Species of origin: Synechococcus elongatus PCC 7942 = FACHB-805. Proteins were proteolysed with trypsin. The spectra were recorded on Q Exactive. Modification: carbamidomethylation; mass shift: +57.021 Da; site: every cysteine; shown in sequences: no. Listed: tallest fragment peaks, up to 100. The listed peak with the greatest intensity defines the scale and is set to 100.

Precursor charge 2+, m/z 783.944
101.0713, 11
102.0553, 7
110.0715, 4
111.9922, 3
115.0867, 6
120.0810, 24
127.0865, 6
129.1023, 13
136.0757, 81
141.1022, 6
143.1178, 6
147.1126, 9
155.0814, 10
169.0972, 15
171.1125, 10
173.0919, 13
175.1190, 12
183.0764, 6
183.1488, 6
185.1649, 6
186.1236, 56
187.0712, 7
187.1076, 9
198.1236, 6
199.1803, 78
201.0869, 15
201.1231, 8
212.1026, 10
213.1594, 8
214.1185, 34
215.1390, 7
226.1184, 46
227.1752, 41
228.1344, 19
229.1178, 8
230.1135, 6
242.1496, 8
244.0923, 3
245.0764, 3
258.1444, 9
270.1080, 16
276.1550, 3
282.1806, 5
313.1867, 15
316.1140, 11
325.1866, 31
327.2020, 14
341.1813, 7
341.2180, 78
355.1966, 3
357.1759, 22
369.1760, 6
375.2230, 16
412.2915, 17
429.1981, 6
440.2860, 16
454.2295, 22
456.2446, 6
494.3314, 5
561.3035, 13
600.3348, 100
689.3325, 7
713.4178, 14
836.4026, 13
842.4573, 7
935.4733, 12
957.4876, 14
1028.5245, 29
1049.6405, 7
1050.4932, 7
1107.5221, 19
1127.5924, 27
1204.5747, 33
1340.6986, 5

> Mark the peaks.
mz,ion
147.11,y1 +K
276.16,y2 +E
375.22,y3 +V
600.33,y5 +PQ
713.42,y6 +L
842.46,y7 +E
957.49,y8 +D
1028.52,y9 +A
1127.59,y10 +V
1340.70,y12 +NV
227.18,b2 +LI
341.22,b3 +N
440.29,b4 +V
129.10,y1-H2O
258.14,y2-H2O
199.18,a2
412.29,a4
313.19,NVV internal
316.11,ADE internal
325.19,PQV internal
327.20,INV internal
357.18,QVE internal
429.20,ADEL internal
454.23,PQVE internal
101.07,imm Q
102.06,imm E

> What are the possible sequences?
LINVVADELPQVEK (confident)

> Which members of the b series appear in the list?
b2, b3 and b4.

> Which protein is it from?
Cytochrome c oxidase subunit Va (Synpcc7942_1950, Q31LT9), residues 24 to 37.